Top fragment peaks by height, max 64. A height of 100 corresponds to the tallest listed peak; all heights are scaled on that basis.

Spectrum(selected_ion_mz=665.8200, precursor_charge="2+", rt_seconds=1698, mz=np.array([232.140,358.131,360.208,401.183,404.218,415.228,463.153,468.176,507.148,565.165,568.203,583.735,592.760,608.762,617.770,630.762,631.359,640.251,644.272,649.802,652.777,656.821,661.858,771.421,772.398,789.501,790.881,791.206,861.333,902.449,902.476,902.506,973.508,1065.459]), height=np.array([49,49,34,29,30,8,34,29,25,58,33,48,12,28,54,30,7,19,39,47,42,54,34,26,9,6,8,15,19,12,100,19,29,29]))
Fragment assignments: y2 +GR at 232.140; y9 at 902.476; y10 +A at 973.508; b4 at 358.131; prec-H2O(2+) at 656.821
What it could be: {"ADGNANSAGIDLGR": 0.60, "other": 0.40}
Neutral mass: 1329.625 Da

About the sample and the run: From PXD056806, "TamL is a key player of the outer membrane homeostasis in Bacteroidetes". The specimen is from Flavobacterium johnsoniae. Sample conditions: medium: CYE medium. Digested with trypsin. Tandem mass spectra were obtained on timsTOF Pro.